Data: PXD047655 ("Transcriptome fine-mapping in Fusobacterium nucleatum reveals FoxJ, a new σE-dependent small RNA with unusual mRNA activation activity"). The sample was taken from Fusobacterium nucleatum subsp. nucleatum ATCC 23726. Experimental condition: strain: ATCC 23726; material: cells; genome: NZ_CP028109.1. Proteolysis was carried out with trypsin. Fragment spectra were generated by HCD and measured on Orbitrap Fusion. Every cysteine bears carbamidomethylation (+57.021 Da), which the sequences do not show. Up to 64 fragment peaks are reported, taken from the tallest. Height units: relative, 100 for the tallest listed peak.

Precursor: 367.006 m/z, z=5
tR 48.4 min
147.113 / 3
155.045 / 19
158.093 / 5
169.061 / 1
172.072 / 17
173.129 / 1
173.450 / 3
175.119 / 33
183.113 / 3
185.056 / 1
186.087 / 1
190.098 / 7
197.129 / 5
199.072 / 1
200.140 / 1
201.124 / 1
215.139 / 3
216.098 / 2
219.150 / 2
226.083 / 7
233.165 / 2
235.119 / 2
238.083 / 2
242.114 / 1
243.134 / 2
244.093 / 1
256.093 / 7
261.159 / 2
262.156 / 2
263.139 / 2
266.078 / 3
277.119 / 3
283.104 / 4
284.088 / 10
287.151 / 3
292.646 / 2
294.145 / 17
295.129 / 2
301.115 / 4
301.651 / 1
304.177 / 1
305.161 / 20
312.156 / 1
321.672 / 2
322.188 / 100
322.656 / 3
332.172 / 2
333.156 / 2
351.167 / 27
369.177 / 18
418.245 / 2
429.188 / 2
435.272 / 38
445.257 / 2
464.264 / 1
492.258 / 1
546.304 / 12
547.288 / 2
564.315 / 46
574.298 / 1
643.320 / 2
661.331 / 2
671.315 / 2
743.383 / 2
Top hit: GQVLAKPGSIHPHTNFK
Confidence in the match: 60%
Observed mass: 1829.994 Da
Ions assigned: {"147.113": "y1", "743.383": "y6", "186.087": "b2", "169.061": "b2-NH3", "158.093": "a2"}